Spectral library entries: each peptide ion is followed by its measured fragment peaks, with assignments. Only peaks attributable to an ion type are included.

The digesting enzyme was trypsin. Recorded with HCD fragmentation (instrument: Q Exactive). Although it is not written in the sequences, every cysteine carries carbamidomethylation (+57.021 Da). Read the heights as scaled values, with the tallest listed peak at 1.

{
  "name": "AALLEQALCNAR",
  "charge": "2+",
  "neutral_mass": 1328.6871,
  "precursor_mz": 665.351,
  "ms2": [[115.087,0.06,"a2+"],[143.082,0.18,"b2+"],[175.119,0.11,"y1+"],[185.128,0.05,"internal AL"],[199.181,0.14,"internal LL-CO"],[215.139,0.05,"internal LE-CO"],[227.176,0.09,"internal LL"],[243.135,0.09,"internal LE"],[246.155,0.06,"y2+"],[256.166,0.74,"b3+"],[341.255,0.08,"a4+"],[356.218,0.04,"internal LLE"],[360.200,0.10,"y3+"],[369.250,0.08,"b4+"],[371.193,0.04,"internal LEQ"],[520.230,0.33,"y4+"],[633.314,0.37,"y5+"],[697.392,0.04,"b7+"],[704.352,0.51,"y6+"],[815.383,0.12,"y7-NH3+"],[832.410,0.70,"y7+"],[943.448,0.08,"y8-H2O+"],[961.453,1.00,"y8+"],[1057.509,0.04,"y9-NH3+"],[1074.537,0.42,"y9+"],[1187.622,0.05,"y10+"]]
}
Certainty: confident

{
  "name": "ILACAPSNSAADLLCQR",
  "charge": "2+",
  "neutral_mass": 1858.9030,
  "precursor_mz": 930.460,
  "ms2": [[175.120,0.03,"y1+"],[199.181,0.11,"a2+"],[204.081,0.03,"internal AC-CO"],[227.176,0.18,"b2+"],[232.075,0.11,"internal AC"],[298.213,0.10,"b3+"],[299.135,0.02,"internal PSN"],[303.113,0.09,"internal ACA"],[303.176,0.02,"y2+"],[345.160,0.09,"internal LAC"],[416.197,0.17,"internal LACA"],[430.251,0.03,"a4+"],[458.245,0.07,"b4+"],[463.208,0.11,"y3+"],[501.287,0.06,"a5+"],[529.283,0.07,"b5+"],[576.293,0.07,"y4+"],[657.315,0.03,"y12-H2O++"],[657.808,0.04,"y12-NH3++"],[666.323,0.21,"y12++"],[689.377,0.13,"y5+"],[693.335,0.01,"y13-NH3++"],[701.840,0.07,"y13++"],[804.404,0.07,"y6+"],[875.442,0.10,"y7+"],[946.480,0.09,"y8+"],[1033.509,0.11,"y9+"],[1147.551,0.07,"y10+"],[1234.588,0.08,"y11+"],[1313.632,0.03,"y12-H2O+"],[1314.616,0.06,"y12-NH3+"],[1331.640,1.00,"y12+"],[1385.638,0.02,"y13-NH3+"],[1402.676,0.18,"y13+"],[1562.708,0.08,"y14+"],[1633.744,0.07,"y15+"]]
}
Certainty: confident

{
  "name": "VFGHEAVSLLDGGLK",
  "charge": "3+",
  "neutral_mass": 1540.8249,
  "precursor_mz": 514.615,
  "ms2": [[102.055,0.11,"E immonium"],[110.072,0.41,"H immonium"],[120.081,0.82,"F immonium"],[129.103,0.37,"y1-H2O+"],[130.087,0.16,"y1-NH3+"],[147.113,0.44,"y1+"],[159.113,0.10,"y3++"],[173.129,0.33,"internal SL-CO"],[195.088,0.08,"internal GH"],[201.124,0.69,"internal SL"],[219.149,0.14,"a2+"],[229.118,0.13,"internal LD"],[230.077,0.10,"internal DGG"],[260.197,0.11,"y2+"],[343.162,0.09,"internal LDGG"],[374.240,0.35,"y4+"],[489.268,1.00,"y5+"],[570.271,0.13,"b5+"],[602.352,0.77,"y6+"],[613.310,0.10,"b12++"],[641.305,0.38,"b6+"],[740.374,0.14,"b7+"],[802.468,0.29,"y8+"],[809.395,0.31,"b8-H2O+"],[827.405,0.23,"b8+"],[922.481,0.10,"b9-H2O+"]]
}
Certainty: confident

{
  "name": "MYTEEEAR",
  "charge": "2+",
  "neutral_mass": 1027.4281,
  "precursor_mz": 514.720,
  "ms2": [[102.055,0.09,"E immonium"],[104.053,0.40,"M immonium"],[112.087,0.10,"R-NH3 immonium"],[136.076,0.38,"Y immonium"],[157.109,0.23,"y1-H2O+"],[158.093,0.14,"y1-NH3+"],[175.119,0.52,"y1+"],[246.157,0.17,"y2+"],[265.120,0.09,"internal YT"],[267.116,0.88,"a2+"],[295.112,0.13,"b2+"],[375.201,0.07,"y3+"],[504.242,0.20,"y4+"],[633.285,0.23,"y5+"],[734.333,1.00,"y6+"],[879.387,0.12,"y7-H2O+"],[897.395,0.37,"y7+"]]
}
Certainty: confident